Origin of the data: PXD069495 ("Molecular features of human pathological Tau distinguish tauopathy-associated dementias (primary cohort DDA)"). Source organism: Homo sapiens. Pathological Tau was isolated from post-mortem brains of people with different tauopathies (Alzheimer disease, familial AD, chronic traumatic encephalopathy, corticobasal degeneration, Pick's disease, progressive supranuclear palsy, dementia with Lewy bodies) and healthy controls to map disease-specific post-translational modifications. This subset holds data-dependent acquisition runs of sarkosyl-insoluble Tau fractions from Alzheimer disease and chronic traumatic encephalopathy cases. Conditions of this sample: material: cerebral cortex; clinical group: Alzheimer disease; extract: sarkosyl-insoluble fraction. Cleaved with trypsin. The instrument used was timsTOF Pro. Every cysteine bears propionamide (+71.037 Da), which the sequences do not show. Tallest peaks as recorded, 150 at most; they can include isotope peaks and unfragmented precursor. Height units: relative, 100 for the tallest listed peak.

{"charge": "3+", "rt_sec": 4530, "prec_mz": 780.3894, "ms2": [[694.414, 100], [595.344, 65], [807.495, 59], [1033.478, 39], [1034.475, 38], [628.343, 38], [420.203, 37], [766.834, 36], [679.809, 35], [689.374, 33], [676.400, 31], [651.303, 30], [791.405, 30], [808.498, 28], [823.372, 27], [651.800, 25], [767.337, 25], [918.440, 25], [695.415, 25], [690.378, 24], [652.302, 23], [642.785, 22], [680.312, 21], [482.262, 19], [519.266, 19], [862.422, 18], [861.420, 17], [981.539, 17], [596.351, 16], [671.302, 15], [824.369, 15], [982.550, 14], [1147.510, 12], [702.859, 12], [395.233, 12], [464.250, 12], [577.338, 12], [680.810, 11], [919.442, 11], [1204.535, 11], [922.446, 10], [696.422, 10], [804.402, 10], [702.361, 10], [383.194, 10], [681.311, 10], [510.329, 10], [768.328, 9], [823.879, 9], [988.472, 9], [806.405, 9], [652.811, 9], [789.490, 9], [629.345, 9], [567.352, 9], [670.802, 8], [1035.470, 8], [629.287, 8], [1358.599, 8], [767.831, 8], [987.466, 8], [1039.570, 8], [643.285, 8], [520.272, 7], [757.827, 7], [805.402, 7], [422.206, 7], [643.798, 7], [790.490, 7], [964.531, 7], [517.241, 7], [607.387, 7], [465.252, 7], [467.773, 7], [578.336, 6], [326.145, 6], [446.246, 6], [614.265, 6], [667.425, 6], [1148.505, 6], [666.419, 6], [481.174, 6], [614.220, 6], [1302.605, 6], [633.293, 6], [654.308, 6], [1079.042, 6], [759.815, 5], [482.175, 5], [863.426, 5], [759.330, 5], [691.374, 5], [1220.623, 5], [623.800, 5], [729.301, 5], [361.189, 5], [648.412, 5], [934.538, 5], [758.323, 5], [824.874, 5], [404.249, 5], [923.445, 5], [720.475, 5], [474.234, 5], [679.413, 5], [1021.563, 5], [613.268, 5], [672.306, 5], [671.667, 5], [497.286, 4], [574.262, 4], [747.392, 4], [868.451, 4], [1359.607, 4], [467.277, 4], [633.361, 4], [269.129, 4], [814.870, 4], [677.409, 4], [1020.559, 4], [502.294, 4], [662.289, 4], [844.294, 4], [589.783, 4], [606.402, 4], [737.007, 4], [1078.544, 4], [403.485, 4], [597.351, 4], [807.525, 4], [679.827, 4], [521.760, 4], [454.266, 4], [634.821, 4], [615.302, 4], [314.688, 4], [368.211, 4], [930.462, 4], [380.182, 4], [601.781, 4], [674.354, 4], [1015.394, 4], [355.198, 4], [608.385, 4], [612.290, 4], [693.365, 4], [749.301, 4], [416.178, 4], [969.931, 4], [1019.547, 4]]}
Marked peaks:
  420.203 y3
  519.266 y4
  689.374 y6
  804.402 y7
  861.420 y8
  918.440 y9
  1033.478 y10
  517.241 y10++
  1147.510 y11
  574.262 y11++
  1204.535 y12
  651.303 y13++
  1358.599 y14
  679.809 y14++
  766.834 y15++
  823.372 y16++
  383.194 b4
  482.262 b5
  595.344 b6
  694.414 b7
  807.495 b8
  981.539 b9
  422.206 y8-H2O++
  642.785 y13-NH3++
  670.802 y14-H2O++
  671.302 y14-NH3++
  757.827 y15-H2O++
  814.870 y16-NH3++
  464.250 b5-H2O
  577.338 b6-H2O
  676.400 b7-H2O
  789.490 b8-H2O
  1020.559 b10-H2O
  355.198 a4
  454.266 a5
  567.352 a6
  666.419 a7
  326.145 int. GPGN
  510.329 int. PTVLV
  465.252 b5-H2O isotope
  520.272 y4 isotope
  578.336 b6-H2O isotope
  596.351 b6 isotope
  597.351 b6 2nd isotope
  643.285 y13-NH3++ isotope
  651.800 y13++ isotope
  652.302 y13++ 2nd isotope
  677.409 b7-H2O isotope
  680.312 y14++ isotope
  680.810 y14++ 2nd isotope
  681.311 y14++ 3rd isotope
  690.378 y6 isotope
  695.415 b7 isotope
  696.422 b7 2nd isotope
  758.323 y15-H2O++ isotope
  767.337 y15++ isotope
  790.490 b8-H2O isotope
  805.402 y7 isotope
  808.498 b8 isotope
  823.879 y16++ isotope
  862.422 y8 isotope
  863.426 y8 2nd isotope
  919.442 y9 isotope
  982.550 b9 isotope
  1021.563 b10-H2O isotope
  1034.475 y10 isotope
  1035.470 y10 2nd isotope
  1148.505 y11 isotope
  1359.607 y14 isotope
Peptide matches:
  SPPTVLVICGPGNN[+0.9840]GGDGLVCAR [99%]
PTMs: deamidation on N14; Elemental formula: C98H163N29O33S2; Calculated mass: 2338.1410 Da; Precursor error: +2.3 ppm; Matched intensity: 70%; Cleavages seen: 16 of 22; Source protein: NAD(P)H-hydrate epimerase (NAXE, Q8NCW5); Location: 107-129; Protein's organism: Homo sapiens; Order taken from the database: S1-T4, G18-L19, C21-R23